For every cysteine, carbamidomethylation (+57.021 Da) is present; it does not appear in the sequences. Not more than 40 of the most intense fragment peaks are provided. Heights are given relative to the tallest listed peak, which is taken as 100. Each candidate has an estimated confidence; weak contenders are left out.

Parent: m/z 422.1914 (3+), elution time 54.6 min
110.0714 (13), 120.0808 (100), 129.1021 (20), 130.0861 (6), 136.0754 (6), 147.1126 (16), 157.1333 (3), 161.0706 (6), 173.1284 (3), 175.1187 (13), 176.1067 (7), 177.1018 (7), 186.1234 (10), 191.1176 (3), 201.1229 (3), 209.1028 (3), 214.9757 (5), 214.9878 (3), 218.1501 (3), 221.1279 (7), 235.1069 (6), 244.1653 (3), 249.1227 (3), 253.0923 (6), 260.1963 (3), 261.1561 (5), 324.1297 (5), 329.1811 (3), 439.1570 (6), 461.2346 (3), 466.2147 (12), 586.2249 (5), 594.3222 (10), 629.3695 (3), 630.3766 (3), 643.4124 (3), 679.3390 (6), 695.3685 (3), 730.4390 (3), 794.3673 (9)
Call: FDAHDFADQAK, 0.99
Modified residues: none; Calculated monoisotopic mass: 1263.5520 Da; Matched intensity: 67%; Precursor neutral mass: 1263.552 Da; Order taken from the database: F1-A3, F6-A7, D8-Q9
Annotation: 110.0714: imm(H) | 120.0808: imm(F) | 129.1021: y1-18 | 130.0861: y1-17 | 147.1126: y1 | 201.1229: y2-17 | 209.1028: int(AH) | 218.1501: y2 | 235.1069: a2 | 253.0923: int(HD) | 324.1297: int(DAH) | 329.1811: y3-17 | 439.1570: int(DAHD) | 461.2346: y4 | 466.2147: y8^2+ | 586.2249: b5 | 679.3390: y6 | 794.3673: y7

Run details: For digestion, trypsin was used. Instrument = Q Exactive HF.